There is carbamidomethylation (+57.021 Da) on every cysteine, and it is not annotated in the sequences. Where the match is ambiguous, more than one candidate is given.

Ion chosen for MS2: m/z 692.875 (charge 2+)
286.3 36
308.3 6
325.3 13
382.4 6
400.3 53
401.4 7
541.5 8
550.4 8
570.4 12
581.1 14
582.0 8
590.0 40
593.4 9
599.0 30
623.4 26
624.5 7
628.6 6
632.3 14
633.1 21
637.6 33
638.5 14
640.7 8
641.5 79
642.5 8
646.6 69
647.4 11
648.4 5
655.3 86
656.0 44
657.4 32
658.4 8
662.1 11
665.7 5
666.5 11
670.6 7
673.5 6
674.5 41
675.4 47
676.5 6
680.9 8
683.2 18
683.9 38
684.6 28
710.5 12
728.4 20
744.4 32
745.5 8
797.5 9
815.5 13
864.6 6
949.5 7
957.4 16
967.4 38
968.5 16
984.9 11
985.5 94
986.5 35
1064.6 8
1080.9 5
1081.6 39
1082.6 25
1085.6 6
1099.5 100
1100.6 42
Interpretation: EGLKNVSSGINPIG
Estimated confidence: confident, 99%
PTMs: none
Formula: C59H101N17O21
Monoisotopic mass: 1383.7358 Da
Bonds covered: 9 of 13
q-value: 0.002
Organism: Borreliella burgdorferi
Observed mass: 1383.735 Da
Order not shown by the fragments: G2-L3, N5-V6, G9-I10, I13-G14
Assigned peaks:
mz,ion
1099.5,b11
985.5,b10
641.5,b6
400.3,y4
1100.6,b11 13C
1081.6,b11-18
683.9,parent-18^2
286.3,y3
986.5,b10 13C
657.4,y7
744.4,y8
599.0,b12^2
623.4,b6-18
728.4,b7
957.4,y10
815.5,b8
710.5,b7-18
570.4,y6
797.5,b8-18
550.4,b11^2
658.4,y7 13C
642.5,b6 13C
745.5,y8 13C
401.4,y4 13C
382.4,y4-18
628.6,y13^2
1085.6,y11

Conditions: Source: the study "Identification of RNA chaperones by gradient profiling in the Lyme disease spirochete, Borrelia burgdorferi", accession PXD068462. The analysed material came from Borreliella burgdorferi. Sample details: run type: fraction series; strain: B31-5A4; material: cell lysate; medium: BSK-II medium; extract: glycerol gradient 10-40% fraction; fraction: fraction 7. Digestion: trypsin. Precursors were fragmented using CID; instrument: LTQ Orbitrap Velos. Fragment tolerance: 0.5 m/z.